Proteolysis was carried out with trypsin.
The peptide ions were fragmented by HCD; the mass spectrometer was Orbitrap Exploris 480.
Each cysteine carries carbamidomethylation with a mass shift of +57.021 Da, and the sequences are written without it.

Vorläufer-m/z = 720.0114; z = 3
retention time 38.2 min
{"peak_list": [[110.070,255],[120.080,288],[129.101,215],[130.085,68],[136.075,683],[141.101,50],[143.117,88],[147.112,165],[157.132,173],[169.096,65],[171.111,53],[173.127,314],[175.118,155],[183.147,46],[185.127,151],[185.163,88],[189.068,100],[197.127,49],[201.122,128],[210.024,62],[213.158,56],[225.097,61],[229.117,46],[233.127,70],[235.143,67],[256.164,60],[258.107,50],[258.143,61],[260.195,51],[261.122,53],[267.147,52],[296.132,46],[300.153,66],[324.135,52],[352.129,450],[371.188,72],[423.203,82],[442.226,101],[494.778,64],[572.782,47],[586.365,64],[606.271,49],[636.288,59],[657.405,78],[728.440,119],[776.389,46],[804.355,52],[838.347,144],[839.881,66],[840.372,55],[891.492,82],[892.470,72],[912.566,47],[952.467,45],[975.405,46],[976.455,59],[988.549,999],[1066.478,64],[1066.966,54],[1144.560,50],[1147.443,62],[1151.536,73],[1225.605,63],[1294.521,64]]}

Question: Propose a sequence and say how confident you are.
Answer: ALASHALSIFGDHSDVMACR
Conf.: 99%

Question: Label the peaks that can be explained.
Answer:
110.070 Imm-H
120.080 Imm-F
157.132 a2
175.118 y1
185.127 b2
256.164 b3
267.147 b6-H2O++
296.132 internal ASH
636.288 y5
804.355 y14++
838.347 y7
839.881 y15++
975.405 y8
1147.443 y10
1294.521 y11